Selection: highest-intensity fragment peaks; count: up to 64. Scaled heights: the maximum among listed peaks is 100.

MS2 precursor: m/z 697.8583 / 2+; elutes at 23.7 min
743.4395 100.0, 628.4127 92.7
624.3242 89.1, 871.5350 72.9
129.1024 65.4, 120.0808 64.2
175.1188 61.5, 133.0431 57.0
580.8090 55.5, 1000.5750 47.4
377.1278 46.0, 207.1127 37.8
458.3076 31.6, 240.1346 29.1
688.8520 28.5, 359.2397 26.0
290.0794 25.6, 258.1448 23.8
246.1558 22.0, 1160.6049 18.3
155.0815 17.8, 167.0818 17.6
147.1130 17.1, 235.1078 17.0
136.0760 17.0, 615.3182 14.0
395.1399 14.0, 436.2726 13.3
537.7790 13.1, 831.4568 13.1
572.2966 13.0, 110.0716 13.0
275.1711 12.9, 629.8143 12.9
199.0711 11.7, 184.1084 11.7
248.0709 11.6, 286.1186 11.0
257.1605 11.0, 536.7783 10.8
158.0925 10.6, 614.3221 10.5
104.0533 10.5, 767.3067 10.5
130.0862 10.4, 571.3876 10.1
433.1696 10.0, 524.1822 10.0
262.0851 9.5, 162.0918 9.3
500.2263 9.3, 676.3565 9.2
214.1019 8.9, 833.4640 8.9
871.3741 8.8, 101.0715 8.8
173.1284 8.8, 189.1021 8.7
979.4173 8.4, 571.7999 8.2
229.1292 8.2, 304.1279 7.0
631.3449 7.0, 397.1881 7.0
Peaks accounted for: 175.1188 [y1 +R] | 246.1558 [y2 +A] | 359.2397 [y3 +L] | 458.3076 [y4 +V] | 571.3876 [y5 +I] | 628.4127 [y6 +G] | 743.4395 [y7 +D] | 871.5350 [y8 +K] | 436.2726 [y8++] | 1000.5750 [y9 +E] | 1160.6049 [y10 +C(cam)] | 580.8090 [y10++] | 624.3242 [y11++ +S] | 235.1078 [b2 +FS] | 395.1399 [b3 +C(cam)] | 524.1822 [b4 +E] | 767.3067 [b6 +KD] | 158.0925 [y1-NH3] | 229.1292 [y2-NH3] | 571.7999 [y10-H2O++] | 572.2966 [y10-NH3++] | 615.3182 [y11-H2O++] | 377.1278 [b3-H2O] | 207.1127 [a2] | 688.8520 [precursor-H2O++] | 240.1346 [EK-H2O internal] | 248.0709 [SC(cam) internal] | 258.1448 [EK internal] | 262.0851 [C(cam)E-CO internal] | 290.0794 [C(cam)E internal] | 120.0808 [immonium F] | 133.0431 [immonium C(cam)]
Candidate peptides:
#1 FSC(cam)EKDGIVLAR 99%
PTMs: carbamidomethylation on C3
Molecular formula: C60H99N17O19S
Theoretical neutral mass: 1393.7024 Da
Mass error: -0.2 ppm
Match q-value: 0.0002
Precursor neutral mass: 1393.702 Da
Stretches of unproven order: none

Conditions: The sample was prepared from Salmo salar. Naive Atlantic salmon were challenged with the amoeba Paramoeba perurans, the cause of amoebic gill disease, and gill and serum were sampled from unchallenged controls and at 2, 3, 4, 7, 9, 11 and 14 days post-inoculation (four fish per timepoint). Label-free proteomics compared each timepoint with naive controls to characterise the early host immune response. This deposit holds serum runs only. Serum diluted in Tris/SDS buffer, reduced with DTT, FASP clean-up, iodoacetamide alkylation, trypsin digestion, C18 StageTip desalting; 60 min C18 nanoLC gradient, Q Exactive data-dependent top-12 HCD, label-free. The sample: material: blood serum. Peptides were produced with trypsin as the protease. Which instrument and fragmentation? Q Exactive and HCD.